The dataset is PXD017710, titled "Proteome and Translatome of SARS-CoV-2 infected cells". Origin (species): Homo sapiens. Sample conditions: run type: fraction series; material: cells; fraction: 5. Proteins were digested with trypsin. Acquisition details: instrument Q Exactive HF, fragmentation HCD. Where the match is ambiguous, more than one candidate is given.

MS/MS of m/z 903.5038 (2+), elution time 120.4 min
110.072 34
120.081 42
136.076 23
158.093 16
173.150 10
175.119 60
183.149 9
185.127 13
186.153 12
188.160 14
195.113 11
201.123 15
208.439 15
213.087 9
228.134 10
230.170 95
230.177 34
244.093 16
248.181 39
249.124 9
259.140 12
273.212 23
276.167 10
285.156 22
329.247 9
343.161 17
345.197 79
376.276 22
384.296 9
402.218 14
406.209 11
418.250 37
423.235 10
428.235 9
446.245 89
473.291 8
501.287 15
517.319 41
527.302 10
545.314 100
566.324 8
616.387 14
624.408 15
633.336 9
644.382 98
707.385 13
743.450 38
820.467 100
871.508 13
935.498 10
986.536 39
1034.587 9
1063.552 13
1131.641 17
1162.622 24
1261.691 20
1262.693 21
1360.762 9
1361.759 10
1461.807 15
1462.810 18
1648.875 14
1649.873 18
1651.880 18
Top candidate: (tmt)-DTVVVQDLGNIFTR, probability 99%
Mods: a TMT 6/10/11-plex tag on the N-terminus
Monoisotopic mass: 1804.9886 Da
Matched intensity: 74%
Cleavages seen: 11 of 13
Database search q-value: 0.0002
Neutral mass: 1804.993 Da
Ions assigned: 175.119 y1, 276.167 y2, 423.235 y3, 707.385 y6, 820.467 y7, 935.498 y8, 1063.552 y9, 1162.622 y10, 1261.691 y11, 1360.762 y12, 1461.807 y13, 345.197 b1, 446.245 b2, 545.314 b3, 644.382 b4, 743.450 b5, 871.508 b6, 986.536 b7, 158.093 y1-NH3, 259.140 y2-NH3, 406.209 y3-NH3, 633.336 y5-NH3, 428.235 b2-H2O, 527.302 b3-H2O, 418.250 a2, 517.319 a3, 616.387 a4, 201.123 internal-TV, 228.134 internal-VQ, 244.093 internal-QD, 249.124 internal-FT, 285.156 internal-LGN, 343.161 internal-VQD, 120.081 immonium F, 230.170 intact tag, 1262.693 y11 isotope, 1361.759 y12 isotope, 1462.810 y13 isotope